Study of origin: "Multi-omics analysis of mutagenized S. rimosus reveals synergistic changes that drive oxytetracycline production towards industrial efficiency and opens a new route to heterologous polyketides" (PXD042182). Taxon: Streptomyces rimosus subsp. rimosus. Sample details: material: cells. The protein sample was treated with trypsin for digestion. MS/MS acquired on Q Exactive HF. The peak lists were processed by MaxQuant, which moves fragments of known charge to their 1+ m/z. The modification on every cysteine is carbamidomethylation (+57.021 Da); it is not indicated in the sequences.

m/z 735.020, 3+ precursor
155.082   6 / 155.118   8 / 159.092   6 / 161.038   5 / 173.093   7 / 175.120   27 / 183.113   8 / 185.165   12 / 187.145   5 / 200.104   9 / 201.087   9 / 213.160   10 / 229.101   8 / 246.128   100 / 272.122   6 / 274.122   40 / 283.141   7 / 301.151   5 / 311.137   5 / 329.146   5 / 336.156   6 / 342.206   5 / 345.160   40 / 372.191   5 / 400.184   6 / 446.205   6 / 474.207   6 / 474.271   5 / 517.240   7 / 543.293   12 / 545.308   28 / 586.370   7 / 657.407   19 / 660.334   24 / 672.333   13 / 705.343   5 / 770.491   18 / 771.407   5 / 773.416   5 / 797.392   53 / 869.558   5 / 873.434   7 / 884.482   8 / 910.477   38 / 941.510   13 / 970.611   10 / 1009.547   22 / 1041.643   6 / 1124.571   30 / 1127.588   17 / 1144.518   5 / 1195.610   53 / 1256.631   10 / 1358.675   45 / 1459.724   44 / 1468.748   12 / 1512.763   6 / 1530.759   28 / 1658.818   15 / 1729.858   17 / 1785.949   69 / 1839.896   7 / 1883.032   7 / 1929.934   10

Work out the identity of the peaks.
* 155.08 = internal AT-H2O
* 173.09 = internal AT
* 175.12 = y1
* 185.17 = internal VL-CO
* 200.10 = internal AGA
* 201.09 = internal AE
* 213.16 = internal VL
* 246.13 = a2
* 274.12 = b2
* 301.15 = internal GAAT
* 329.15 = internal AEAG
* 336.16 = internal ATY
* 345.16 = b3
* 446.21 = a4
* 474.21 = b4
* 474.27 = y4
* 545.31 = y5
* 660.33 = y6
* 797.39 = y7
* 910.48 = y8
* 1009.55 = y9
* 1124.57 = y10
* 1195.61 = y11
* 1358.68 = y12
* 1459.72 = y13
* 1530.76 = y14
* 1658.82 = y16
* 1729.86 = y17
* 1929.93 = y19

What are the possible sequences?
CLAEAGAATYADVLHDAALDR
Confidence in the match: 99%
Alternative assignments: none close

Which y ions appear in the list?
y1, y4, y5, y6, y7, y8, y9, y10, y11, y12, y13, y14, y16, y17 and y19.

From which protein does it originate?
DSBA-like thioredoxin domain protein (SRIMR7_29765, A0ABY3Z9Y3), residues 111 to 131.